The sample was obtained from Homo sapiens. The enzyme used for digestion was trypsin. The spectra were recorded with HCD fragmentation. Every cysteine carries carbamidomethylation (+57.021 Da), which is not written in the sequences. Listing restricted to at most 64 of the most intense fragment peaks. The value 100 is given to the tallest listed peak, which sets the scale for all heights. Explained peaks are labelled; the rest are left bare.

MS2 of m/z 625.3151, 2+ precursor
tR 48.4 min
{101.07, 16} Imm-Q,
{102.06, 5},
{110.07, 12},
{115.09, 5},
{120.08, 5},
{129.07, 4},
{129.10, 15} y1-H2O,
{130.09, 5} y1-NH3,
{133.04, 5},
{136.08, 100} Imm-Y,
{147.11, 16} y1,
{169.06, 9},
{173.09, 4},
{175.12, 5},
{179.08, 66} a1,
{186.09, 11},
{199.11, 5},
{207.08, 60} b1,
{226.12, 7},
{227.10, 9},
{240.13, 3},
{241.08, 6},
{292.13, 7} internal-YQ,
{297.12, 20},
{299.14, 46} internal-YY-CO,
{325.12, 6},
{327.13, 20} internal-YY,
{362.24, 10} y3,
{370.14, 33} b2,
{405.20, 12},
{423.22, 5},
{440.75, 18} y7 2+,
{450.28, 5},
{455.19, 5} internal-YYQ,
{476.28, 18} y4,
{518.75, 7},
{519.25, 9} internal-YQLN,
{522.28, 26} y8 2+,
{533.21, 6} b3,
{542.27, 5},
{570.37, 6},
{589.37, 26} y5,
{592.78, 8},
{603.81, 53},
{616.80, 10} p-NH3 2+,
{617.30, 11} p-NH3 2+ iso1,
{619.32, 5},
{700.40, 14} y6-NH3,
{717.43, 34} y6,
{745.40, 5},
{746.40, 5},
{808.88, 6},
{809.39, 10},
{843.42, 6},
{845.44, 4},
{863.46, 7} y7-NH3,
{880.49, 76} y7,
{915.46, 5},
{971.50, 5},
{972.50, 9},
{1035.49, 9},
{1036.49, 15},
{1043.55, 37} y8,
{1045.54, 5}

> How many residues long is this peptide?
Length: 9 residues.

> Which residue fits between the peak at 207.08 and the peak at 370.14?
The step is 163.06; tyrosine (Y) has residue mass 163.06 and matches it.

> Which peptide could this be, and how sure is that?
(+43.01)-YYYQLNSKK
How sure: 99%